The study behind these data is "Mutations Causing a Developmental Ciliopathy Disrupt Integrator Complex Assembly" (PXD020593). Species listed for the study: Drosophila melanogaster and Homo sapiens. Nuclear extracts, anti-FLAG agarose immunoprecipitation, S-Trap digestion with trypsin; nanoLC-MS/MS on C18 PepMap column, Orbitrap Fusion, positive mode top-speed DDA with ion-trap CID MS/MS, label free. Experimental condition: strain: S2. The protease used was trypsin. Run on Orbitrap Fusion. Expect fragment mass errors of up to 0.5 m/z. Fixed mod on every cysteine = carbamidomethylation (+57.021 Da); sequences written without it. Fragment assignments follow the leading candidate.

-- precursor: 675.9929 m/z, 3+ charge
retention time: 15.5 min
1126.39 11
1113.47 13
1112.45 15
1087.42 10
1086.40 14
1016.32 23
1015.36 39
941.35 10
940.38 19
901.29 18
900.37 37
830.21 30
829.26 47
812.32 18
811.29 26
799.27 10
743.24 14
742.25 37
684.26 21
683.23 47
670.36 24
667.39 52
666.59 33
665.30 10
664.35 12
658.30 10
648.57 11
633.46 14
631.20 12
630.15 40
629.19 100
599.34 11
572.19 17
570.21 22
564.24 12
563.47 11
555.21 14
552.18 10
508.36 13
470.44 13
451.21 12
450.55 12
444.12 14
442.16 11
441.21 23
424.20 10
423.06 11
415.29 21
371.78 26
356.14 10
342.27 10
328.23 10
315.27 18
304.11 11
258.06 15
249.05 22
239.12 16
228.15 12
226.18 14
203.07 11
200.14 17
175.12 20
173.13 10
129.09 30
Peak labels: {"y1 +R": 175.12, "y2 +E": 304.11, "y3 +H": 441.21, "y4 +M": 572.19, "y5 +G": 629.19, "y5 2+": 315.27, "y6 +L": 742.25, "y6 2+": 371.78, "y7 +S": 829.26, "y7 2+": 415.29, "y8 +A": 900.37, "y9 +D": 1015.36, "y9 2+": 508.36, "y10 +A": 1086.40, "b5": 570.21, "b6 +I": 683.23, "b6 2+": 342.27, "b8 +QE": 940.38, "b10 +AD": 1126.39, "b2 or b4-H2O 2+": 226.18, "b11 2+ or y11-H2O 2+": 599.34, "b7 or y7-H2O": 811.29, "y5 isotope": 630.15, "b6 isotope": 684.26, "y6 isotope": 743.24, "y7 isotope": 830.21, "y8 isotope": 901.29, "b8 isotope": 941.35, "y9 isotope": 1016.32, "y10 isotope": 1087.42}
Proposed sequence: KPENTIQEADASLGMHER
Assignment confidence: 0.99
Other possibilities: n/a
Modifications: none
Explained intensity: 59%
Backbone bonds with an ion: 12 of 17
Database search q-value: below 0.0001
Taxon: Drosophila melanogaster
Precursor neutral mass: 2024.957 Da
Order taken from the database: K1-T5, Q7-E8